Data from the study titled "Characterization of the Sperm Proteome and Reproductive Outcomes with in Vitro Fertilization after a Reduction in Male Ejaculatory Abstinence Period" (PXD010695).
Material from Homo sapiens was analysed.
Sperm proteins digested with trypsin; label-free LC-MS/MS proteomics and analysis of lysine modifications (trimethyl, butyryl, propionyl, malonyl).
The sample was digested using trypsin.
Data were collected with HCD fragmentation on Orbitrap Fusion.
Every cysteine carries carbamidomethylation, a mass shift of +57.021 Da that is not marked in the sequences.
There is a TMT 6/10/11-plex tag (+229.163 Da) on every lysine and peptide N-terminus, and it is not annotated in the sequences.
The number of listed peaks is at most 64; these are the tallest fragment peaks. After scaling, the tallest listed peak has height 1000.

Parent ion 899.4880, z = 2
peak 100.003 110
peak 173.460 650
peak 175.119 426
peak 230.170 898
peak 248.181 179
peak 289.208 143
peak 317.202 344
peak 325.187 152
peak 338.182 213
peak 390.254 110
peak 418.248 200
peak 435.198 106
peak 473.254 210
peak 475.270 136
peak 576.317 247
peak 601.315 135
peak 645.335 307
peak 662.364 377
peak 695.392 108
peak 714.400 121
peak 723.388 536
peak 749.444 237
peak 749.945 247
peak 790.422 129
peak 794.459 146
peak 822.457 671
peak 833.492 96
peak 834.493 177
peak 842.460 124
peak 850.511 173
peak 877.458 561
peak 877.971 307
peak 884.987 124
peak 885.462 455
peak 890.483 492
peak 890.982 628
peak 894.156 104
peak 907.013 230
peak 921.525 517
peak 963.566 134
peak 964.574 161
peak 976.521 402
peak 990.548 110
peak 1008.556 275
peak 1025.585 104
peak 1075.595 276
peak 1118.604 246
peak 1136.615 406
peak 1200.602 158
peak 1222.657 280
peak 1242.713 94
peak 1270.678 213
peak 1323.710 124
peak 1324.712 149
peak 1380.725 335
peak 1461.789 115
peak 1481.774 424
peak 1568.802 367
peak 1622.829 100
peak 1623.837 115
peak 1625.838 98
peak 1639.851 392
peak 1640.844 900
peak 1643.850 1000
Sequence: STGTFVVSQPLNYR
Chance of being right: 99%
Lower-ranked matches: nothing close
Modifications: only the fixed ones
Formula: C78[13C]4H129N20[15N]O24
Monoisotopic mass: 1796.9624 Da
Mass error: -0.5 ppm
From protein: 4-trimethylaminobutyraldehyde dehydrogenase (ALDH9A1, P49189)
Measured neutral mass: 1796.961 Da
Residues whose order the peaks leave open: P10-N12
Assignments: 175.119 -> y1, 338.182 -> y2, 662.364 -> y5, 790.422 -> y6, 877.458 -> y7, 976.521 -> y8, 1075.595 -> y9, 1222.657 -> y10, 1323.710 -> y11, 1380.725 -> y12, 1481.774 -> y13, 317.202 -> b1, 418.248 -> b2, 475.270 -> b3, 576.317 -> b4, 723.388 -> b5, 822.457 -> b6, 921.525 -> b7, 1008.556 -> b8, 1136.615 -> b9, 435.198 -> y3-17, 645.335 -> y5-17, 990.548 -> b8-18, 1118.604 -> b9-18, 289.208 -> a1, 390.254 -> a2, 695.392 -> a5, 794.459 -> a6, 890.483 -> precursor-18^2, 890.982 -> precursor-17^2, 325.187 -> internal-PLN, 230.170 -> whole tag, 1324.712 -> y11 iso1